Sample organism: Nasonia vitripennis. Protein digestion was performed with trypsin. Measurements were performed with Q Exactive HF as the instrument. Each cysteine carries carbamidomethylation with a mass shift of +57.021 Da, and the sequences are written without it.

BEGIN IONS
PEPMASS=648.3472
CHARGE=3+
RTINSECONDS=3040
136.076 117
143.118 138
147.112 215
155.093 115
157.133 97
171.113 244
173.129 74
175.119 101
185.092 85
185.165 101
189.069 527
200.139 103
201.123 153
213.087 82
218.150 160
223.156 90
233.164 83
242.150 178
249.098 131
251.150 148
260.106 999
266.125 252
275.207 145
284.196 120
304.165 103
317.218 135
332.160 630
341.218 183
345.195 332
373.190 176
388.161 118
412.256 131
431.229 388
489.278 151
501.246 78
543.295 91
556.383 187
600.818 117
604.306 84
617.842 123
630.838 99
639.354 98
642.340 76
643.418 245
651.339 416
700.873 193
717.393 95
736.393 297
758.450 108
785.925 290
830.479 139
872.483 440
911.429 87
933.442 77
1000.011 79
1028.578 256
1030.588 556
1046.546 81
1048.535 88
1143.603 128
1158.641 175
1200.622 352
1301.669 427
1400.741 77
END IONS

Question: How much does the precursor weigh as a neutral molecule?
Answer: A neutral mass of 1942.020 Da follows from (m/z − 1.00728) × 3.

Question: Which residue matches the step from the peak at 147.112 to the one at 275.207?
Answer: The residue mass of lysine (K) is 128.095, which matches the gap of 128.095.

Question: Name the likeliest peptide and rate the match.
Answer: MGAIVAVTGDGVNDSPALKK [0.99]

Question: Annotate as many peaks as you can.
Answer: {"y1 +K": 147.112, "y2 +K": 275.207, "y5 +PAL": 556.383, "y6 +S": 643.418, "y7 +D": 758.450, "y8 +N": 872.483, "y10 +GV": 1028.578, "y11 +D": 1143.603, "y12 +G": 1200.622, "y12++": 600.818, "y13 +T": 1301.669, "y13++": 651.339, "y14 +V": 1400.741, "y14++": 700.873, "y15++ +A": 736.393, "y16++ +V": 785.925, "b2 +MG": 189.069, "b3 +A": 260.106, "b4 +I": 373.190, "b6 +VA": 543.295, "a4": 345.195, "parent-H2O+++": 642.340, "int(VA-CO)": 143.118, "int(VA)": 171.113, "int(VT-CO)": 173.129, "int(SP)": 185.092, "int(VT)": 201.123, "int(GAI)": 242.150, "int(AIV)": 284.196, "int(GAIV)": 341.218}